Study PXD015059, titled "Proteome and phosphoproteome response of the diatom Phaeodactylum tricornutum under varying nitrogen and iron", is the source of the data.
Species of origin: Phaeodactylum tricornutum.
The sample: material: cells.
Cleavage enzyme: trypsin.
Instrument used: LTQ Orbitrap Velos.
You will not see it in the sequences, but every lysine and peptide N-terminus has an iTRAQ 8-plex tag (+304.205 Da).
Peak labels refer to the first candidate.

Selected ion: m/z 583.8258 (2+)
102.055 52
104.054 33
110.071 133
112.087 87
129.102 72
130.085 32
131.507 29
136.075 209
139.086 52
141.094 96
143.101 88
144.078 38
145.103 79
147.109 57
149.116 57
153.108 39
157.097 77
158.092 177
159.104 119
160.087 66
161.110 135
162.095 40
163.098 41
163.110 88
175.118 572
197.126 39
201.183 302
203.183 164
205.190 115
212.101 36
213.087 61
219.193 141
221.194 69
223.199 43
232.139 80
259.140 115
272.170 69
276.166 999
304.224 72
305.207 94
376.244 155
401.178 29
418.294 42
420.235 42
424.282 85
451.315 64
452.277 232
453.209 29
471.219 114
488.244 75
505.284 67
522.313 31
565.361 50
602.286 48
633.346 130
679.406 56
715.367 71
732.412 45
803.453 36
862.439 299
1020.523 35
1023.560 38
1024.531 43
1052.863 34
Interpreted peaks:
Imm-R-NH3	112.087
y1-NH3	158.092
y1	175.118
y2-NH3	259.140
y2	276.166
a1	424.282
b1	452.277
y4-NH3	471.219
y4	488.244
b2	565.361
y5	602.286
b3	679.406
y6	715.367
Assignment: FINPDTR
Estimated confidence: high, 98%
Theoretical neutral mass: 1165.6398 Da; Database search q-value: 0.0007; Taxon: Phaeodactylum tricornutum; Precursor neutral mass: 1165.637 Da; Residues the ladder does not order: P4-D5